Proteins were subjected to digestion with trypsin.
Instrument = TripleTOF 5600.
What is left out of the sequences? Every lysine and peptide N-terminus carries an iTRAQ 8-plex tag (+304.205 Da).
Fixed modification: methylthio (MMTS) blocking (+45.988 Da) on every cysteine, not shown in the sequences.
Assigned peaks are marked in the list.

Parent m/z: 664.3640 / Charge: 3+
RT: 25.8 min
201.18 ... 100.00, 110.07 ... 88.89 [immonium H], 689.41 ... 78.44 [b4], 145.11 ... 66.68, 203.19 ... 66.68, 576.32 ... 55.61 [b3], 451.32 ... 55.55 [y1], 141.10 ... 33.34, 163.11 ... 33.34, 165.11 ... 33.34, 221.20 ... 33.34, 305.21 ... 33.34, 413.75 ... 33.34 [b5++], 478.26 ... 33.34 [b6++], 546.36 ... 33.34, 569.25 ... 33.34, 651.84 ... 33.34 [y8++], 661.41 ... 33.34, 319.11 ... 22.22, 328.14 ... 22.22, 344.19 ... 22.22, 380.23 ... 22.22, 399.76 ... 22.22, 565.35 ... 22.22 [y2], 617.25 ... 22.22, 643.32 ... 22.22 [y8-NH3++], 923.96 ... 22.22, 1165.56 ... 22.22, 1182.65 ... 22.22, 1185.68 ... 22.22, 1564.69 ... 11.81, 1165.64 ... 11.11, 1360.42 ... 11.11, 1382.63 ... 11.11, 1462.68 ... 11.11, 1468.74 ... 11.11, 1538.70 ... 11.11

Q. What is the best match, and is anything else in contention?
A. GVDLHEQSQQNK [99%]